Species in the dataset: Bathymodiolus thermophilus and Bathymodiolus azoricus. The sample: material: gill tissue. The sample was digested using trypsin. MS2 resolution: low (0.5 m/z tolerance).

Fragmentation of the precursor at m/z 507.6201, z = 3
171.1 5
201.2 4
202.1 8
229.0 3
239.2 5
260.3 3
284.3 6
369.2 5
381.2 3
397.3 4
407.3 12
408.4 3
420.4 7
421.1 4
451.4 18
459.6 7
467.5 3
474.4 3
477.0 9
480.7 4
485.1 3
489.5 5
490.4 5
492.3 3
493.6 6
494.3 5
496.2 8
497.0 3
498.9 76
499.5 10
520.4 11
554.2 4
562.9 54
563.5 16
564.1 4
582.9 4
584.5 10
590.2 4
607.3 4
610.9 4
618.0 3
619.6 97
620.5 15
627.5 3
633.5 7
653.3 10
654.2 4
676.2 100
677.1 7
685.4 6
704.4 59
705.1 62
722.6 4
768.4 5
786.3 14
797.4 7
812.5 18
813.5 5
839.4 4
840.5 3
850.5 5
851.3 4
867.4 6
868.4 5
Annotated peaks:
653.3 y6
768.4 y7
839.4 y8
420.4 y8++
477.0 y9++
562.9 y11++
619.6 y12++
676.2 y13++
704.4 y14++
171.1 b2
284.3 b3
397.3 b4
494.3 b5-H2O
451.4 y4-NH3 or y13+++
654.2 y6 isotope
Rank 1: LGLIDGIADANHIAK, 99%
Formula: C67H113N19O21
Calculated mass: 1519.8358 Da
Share of listed intensity explained: 48%
Backbone bonds with an ion: 8 of 14
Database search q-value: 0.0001
Neutral mass: 1519.838 Da
Order taken from the database: D5-G6, A10-K15